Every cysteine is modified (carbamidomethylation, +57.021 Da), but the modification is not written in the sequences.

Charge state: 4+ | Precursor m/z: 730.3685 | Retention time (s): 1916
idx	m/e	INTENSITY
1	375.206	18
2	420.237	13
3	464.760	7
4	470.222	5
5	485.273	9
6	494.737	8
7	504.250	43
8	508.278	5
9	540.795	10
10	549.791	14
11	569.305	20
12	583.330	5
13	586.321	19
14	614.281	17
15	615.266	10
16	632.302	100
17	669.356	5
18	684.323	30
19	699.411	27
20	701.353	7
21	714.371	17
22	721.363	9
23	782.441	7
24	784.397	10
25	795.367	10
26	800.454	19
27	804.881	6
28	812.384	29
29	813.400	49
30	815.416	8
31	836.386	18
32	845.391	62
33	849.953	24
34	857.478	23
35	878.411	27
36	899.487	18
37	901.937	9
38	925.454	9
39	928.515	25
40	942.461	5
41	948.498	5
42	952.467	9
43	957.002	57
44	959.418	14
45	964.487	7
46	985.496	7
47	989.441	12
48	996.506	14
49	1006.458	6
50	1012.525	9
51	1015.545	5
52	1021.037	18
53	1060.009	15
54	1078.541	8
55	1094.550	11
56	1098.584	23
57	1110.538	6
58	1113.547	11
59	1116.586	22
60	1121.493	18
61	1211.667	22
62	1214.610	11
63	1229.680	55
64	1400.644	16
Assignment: KQDITITGASTLPKDEVDQM(ox)VQEAER
Match probability: 99%
Runners-up: none
Chemical formula: C121H204N34O47S; Mass error: +3.8 ppm; Backbone bonds with an ion: 17 of 25; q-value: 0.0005; Neutral mass: 2917.445 Da
Explained peaks: 632.30 y5, 845.39 y14++, 957.00 b18++, 1229.68 b12, 813.40 y14-CH4SO++, 504.25 y4, 684.32 internal PKDEVD, 878.41 y7, 699.41 b6, 928.52 b9, 849.95 b16++, 1098.58 b11-H2O, 857.48 b8, 1116.59 b11, 1211.67 b12-H2O, 800.45 b7, 586.32 b5, 899.49 b17++, 836.39 y14-H2O++, 1021.04 b19++, 1121.49 y9, 375.21 y3, 714.37 p-CH4SO++++, 1400.64 y12-CH4SO, 1060.01 y19++, 549.79 b11-H2O++, 420.24 b8-H2O++, 989.44 y8-NH3, 1094.55 b20++, 485.27 b4, 1012.53 b19-NH3++, 901.94 y15++, 952.47 y16++, 494.74 y8-H2O++, 464.76 b9++, 782.44 b7-H2O, 1110.54 y20++, 1006.46 y8, 508.28 b10++, 948.50 b18-NH3++, 1015.55 b10

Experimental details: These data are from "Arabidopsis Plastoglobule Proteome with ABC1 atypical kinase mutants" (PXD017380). The sample originates from Arabidopsis thaliana. Sample conditions: strain: Col-0; time: 2.5 weeks growth; medium: soil, 16 hour photoperiod. Protein digestion was performed with trypsin. The spectra were recorded on Q Exactive.